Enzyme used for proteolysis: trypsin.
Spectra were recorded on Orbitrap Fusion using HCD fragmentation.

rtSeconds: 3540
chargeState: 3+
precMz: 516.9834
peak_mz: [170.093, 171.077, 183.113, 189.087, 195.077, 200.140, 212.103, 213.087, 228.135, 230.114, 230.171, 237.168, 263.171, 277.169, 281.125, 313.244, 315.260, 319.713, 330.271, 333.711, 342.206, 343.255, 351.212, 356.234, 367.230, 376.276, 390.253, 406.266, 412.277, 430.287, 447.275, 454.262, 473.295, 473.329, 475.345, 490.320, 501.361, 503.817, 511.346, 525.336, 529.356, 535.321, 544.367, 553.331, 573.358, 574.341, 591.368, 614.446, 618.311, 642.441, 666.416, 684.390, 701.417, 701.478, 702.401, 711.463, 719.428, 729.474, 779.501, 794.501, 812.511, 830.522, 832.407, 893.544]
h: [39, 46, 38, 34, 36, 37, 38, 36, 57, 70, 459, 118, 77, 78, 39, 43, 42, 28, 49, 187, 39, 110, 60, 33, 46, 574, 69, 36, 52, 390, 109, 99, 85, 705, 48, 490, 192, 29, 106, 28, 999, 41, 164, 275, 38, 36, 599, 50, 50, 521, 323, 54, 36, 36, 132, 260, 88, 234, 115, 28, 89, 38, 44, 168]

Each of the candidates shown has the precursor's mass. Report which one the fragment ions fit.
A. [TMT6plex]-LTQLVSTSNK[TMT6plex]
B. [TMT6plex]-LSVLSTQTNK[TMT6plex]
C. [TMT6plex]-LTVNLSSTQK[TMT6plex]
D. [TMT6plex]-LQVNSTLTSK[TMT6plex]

Candidate B: [TMT6plex]-LSVLSTQTNK[TMT6plex].

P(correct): 0.99
Assigned peaks:
int(ST-H2O): 171.077
int(ST): 189.087
int(TQ-H2O): 212.103
int(TQ): 230.114
cleaved tag: 230.171
a1: 315.260
b1: 343.255
y4-H2O++: 351.212
y1: 376.276
b2-H2O: 412.277
b2: 430.287
y6++: 454.262
y2-NH3: 473.295
y2: 490.320
a3: 501.361
b3-H2O: 511.346
b3: 529.356
y3-H2O: 573.358
y3-NH3: 574.341
y3: 591.368
a4: 614.446
b4: 642.441
y4-H2O: 701.417
a5: 701.478
y4-NH3: 702.401
b5-H2O: 711.463
y4: 719.428
b5: 729.474
b6-H2O: 812.511
b6: 830.522